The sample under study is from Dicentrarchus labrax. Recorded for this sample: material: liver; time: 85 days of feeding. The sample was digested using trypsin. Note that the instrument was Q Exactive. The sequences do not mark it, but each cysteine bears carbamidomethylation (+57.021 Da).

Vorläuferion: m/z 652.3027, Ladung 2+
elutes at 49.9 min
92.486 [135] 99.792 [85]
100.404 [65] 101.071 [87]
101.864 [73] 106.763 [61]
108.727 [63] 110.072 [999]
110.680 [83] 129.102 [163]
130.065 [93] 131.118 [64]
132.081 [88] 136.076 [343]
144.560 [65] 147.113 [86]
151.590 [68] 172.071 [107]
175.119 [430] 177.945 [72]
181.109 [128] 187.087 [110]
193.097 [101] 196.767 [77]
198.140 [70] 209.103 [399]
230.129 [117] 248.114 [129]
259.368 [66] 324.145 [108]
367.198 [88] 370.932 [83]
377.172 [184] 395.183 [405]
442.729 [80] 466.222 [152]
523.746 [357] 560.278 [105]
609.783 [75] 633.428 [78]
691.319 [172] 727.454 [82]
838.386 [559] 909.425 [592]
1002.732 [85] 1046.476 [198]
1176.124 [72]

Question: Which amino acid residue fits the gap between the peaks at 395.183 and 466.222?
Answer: The difference is 71.039, which corresponds to alanine (A), residue mass 71.037.

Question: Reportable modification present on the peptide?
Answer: No reportable modification.

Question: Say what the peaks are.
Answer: 175.119 is y_1 +R; 560.278 is y_5; 691.319 is y_6 +M; 838.386 is y_7 +F; 909.425 is y_8 +A; 1046.476 is y_9 +H; 523.746 is y_9²⁺; 395.183 is b_3 +AWH; 466.222 is b_4 +A; 377.172 is b_3-H2O; 230.129 is a_2; 181.109 is internal HA-CO; 209.103 is internal HA; 324.145 is internal WH; 101.071 is imm. Q; 110.072 is imm. H

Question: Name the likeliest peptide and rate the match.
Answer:
* AWHAFMQAADR (99%)

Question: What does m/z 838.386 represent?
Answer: The peak at m/z 838.386 is the ion y_7, which here means the last 7 residues (FMQAADR), charge 1+.

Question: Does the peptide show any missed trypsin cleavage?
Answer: It has none.